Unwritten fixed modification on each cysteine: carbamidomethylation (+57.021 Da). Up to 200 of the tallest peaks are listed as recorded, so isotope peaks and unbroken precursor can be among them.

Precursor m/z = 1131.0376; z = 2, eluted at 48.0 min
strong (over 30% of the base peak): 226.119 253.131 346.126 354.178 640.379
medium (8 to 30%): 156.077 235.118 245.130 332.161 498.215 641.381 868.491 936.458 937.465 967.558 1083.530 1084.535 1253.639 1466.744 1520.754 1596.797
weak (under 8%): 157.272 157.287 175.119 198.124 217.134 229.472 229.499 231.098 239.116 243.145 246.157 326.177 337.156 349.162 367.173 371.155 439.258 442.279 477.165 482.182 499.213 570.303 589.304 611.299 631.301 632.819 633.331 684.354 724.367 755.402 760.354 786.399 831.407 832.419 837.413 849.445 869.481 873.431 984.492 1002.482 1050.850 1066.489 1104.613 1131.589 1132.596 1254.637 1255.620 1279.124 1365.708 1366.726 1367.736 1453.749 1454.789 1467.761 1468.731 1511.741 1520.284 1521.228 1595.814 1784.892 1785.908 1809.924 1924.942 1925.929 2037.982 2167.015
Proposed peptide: TEDMPFSSLGIFPDIIMNPH
P(correct): 99%
Other candidates: -
Modified residues: none | Molecular formula: C102H153N23O31S2 | Calculated mass: 2260.0544 Da | Error: +2.7 ppm | Bond coverage: 12 of 19 | Order not shown by the fragments: T1-E2, P5-S7, S8-L9, G10-I11, P13-I15
Identified fragments:
156.077: y(1)+
231.098: b(2)+
235.118: y(2)-H2O+
253.131: y(2)+
332.161: internal PFS
346.126: b(3)+
349.162: y(3)-H2O+
367.173: y(3)+
439.258: internal PDII
477.165: b(4)+
498.215: y(4)+
611.299: y(5)+
936.458: y(8)+
937.465: y(8)+ isotope
1066.489: y(9)-NH3+
1083.530: y(9)+
1084.535: y(9)+ isotope
1253.639: y(11)+
1254.637: y(11)+ isotope
1453.749: y(13)+
1784.892: y(16)+
1785.908: y(16)+ isotope

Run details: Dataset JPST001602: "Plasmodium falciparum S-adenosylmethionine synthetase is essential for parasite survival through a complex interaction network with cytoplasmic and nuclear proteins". Recorded for this sample: organism: Plasmodium falciparum; strain: NF54; extract: streptavidin pull-down of biotinylated proteins; method: nanoLC-MS/MS Orbitrap Exploris 480 DDA positive mode. Proteins were cut into peptides with trypsin. Fragmentation | HCD.